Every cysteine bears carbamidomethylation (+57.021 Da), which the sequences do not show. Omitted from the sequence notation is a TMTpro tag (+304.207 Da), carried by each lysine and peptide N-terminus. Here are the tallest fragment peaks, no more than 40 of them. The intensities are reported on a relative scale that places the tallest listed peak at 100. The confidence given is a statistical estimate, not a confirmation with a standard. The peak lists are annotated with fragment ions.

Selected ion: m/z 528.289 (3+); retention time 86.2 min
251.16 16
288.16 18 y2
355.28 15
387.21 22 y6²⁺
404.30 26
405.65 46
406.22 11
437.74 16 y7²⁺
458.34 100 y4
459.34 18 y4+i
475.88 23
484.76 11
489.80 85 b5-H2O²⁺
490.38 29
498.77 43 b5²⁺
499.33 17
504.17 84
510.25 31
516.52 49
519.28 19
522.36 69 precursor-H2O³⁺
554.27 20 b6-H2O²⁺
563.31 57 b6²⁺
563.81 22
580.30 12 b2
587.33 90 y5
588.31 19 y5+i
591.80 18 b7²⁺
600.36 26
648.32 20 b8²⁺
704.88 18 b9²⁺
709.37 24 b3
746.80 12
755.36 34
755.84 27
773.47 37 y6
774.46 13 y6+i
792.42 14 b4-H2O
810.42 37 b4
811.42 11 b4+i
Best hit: FQETWEGIIR
Confidence in the match: 0.99
Competing matches: none in contention
Chemical formula: C67[13C]7H112N16[15N]2O20
Monoisotopic mass: 1581.8476 Da
Backbone bonds with an ion: 8 of 9
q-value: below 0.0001
From protein: TetR-family transcriptional regulator (KY5_5676, A0A291QGT5)
Taxon: Streptomyces formicae
Neutral mass: 1581.845 Da
Order not fixed by the main ion series: F1-Q2

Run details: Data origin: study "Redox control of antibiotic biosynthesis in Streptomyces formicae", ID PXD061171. This one is from Streptomyces formicae. The sample: material: whole-cell biomass; medium: SFM agar; time: 5 days growth. Proteolysis: trypsin. Instrument and fragmentation method: Orbitrap Eclipse, CID. Expect fragment mass errors of up to 0.5 m/z.